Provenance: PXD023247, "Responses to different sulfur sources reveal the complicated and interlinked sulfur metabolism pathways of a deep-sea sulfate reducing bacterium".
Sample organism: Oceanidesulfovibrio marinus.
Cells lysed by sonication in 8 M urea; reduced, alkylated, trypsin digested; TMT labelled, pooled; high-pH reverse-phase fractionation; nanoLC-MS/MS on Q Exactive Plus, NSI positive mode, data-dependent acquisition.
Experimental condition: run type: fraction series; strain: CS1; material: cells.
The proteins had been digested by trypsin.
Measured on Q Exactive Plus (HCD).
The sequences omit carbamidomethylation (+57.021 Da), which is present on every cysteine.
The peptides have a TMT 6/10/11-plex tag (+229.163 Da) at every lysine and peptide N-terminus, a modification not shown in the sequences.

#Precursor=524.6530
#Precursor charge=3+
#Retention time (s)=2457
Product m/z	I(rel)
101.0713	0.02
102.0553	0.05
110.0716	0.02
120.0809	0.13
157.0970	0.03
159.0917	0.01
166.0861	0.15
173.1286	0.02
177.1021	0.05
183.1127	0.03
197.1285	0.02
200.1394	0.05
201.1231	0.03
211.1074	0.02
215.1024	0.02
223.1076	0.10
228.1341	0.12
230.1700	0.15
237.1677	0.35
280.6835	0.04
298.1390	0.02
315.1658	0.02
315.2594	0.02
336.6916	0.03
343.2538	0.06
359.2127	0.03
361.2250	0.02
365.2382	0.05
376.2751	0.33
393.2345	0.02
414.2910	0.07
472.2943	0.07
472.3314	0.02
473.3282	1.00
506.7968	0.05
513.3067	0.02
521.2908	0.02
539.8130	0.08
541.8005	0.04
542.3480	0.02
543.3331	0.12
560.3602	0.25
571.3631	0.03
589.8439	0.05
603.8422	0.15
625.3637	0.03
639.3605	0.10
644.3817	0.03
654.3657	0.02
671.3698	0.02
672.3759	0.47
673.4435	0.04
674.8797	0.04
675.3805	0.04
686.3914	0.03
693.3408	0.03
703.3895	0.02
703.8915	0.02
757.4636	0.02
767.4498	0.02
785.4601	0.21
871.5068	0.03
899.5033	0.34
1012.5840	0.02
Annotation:
mz,ion
376.2751,y1
473.3282,y2
237.1677,y2++
560.3602,y3
280.6835,y3++
673.4435,y4
343.2538,b1
414.2910,b2
543.3331,b3
672.3759,b4
785.4601,b5
899.5033,b6
1012.5840,b7
542.3480,y3-H2O
506.7968,y7-NH3++
654.3657,b4-H2O
767.4498,b5-H2O
315.2594,a1
644.3817,a4
757.4636,a5
871.5068,a6
173.1286,internal LS-CO
183.1127,internal LS-H2O
200.1394,internal LN-CO
201.1231,internal LS
228.1341,internal LN
315.1658,internal NLS
102.0553,imm(E)
230.1700,intact tag
Ranking:
1. IAEELNLSPK [very high, 99%]
Chemical formula: C65[13C]8H124N14[15N]2O21
Monoisotopic mass: 1570.9336 Da
Precursor error: +2.3 ppm
Explained intensity: 72%
From protein: DNA-binding response regulator (DQK91_12820, A0A6P1ZFU8)
Residues: 169-178
Protein's organism: Oceanidesulfovibrio marinus
Measured neutral mass: 1570.937 Da
Order taken from the database: none